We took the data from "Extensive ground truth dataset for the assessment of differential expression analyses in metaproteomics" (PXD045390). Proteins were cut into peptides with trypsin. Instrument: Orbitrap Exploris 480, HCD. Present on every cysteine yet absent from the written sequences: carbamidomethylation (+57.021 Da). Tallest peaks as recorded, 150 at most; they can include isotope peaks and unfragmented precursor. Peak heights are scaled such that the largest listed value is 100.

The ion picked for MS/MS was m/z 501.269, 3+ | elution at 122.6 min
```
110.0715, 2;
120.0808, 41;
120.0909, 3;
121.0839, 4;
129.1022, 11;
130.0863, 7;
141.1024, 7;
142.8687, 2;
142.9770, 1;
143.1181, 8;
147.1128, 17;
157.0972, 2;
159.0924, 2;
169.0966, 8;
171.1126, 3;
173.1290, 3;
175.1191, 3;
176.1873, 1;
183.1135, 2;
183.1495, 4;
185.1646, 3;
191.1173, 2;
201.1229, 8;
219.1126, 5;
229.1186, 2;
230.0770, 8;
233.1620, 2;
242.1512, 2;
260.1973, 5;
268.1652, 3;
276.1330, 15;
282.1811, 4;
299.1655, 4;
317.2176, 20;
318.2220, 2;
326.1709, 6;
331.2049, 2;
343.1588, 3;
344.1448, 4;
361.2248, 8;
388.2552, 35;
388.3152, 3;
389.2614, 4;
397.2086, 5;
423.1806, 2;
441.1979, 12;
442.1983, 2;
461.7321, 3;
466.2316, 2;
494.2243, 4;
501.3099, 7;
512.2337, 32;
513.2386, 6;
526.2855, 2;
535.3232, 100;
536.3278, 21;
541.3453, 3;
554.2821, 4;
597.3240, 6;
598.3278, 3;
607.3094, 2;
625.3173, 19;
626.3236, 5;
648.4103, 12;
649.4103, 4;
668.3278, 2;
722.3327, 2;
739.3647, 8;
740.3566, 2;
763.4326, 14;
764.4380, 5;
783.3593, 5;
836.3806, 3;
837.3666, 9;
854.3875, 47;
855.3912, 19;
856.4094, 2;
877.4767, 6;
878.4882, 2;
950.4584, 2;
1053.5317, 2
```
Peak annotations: 147.1128: y1 +K | 260.1973: y2 +L | 317.2176: y3 +G | 388.2552: y4 +A | 535.3232: y5 +F | 268.1652: y5++ | 648.4103: y6 +I | 763.4326: y7 +D | 877.4767: y8 +N | 169.0966: b2 +AP | 282.1811: b3 +L | 397.2086: b4 +D | 512.2337: b5 +D | 625.3173: b6 +I | 739.3647: b7 +N | 854.3875: b8 +D | 129.1022: y1-H2O | 130.0863: y1-NH3 | 494.2243: b5-H2O | 607.3094: b6-H2O | 722.3327: b7-NH3 | 836.3806: b8-H2O | 837.3666: b8-NH3 | 141.1024: a2 | 597.3240: a6 | 143.1181: int GL-CO | 171.1126: int GL | 191.1173: int FA-CO | 201.1229: int LD-CO | 219.1126: int FA | 229.1186: int LD | 230.0770: int ND | 242.1512: int AGL | 276.1330: int FAG | 326.1709: int PLD | 343.1588: int DIN | 344.1448: int LDD | 441.1979: int PLDD | 554.2821: int PLDDI | 668.3278: int PLDDIN | 120.0808: F immonium | 121.0839: F immonium 13C | 318.2220: y3 13C | 389.2614: y4 13C | 442.1983: int PLDD 13C | 513.2386: b5 13C | 536.3278: y5 13C | 598.3278: a6 13C | 626.3236: b6 13C | 649.4103: y6 13C | 764.4380: y7 13C | 855.3912: b8 13C
Top hit: APLDDINDIFAGLK [firm]
Modifications: none; Elemental formula: C68H108N16O22; Monoisotopic mass: 1500.7824 Da; Matched intensity: 88%; Cleavages seen: 12 of 13; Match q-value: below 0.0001; Order not fixed by the main ion series: A1-P2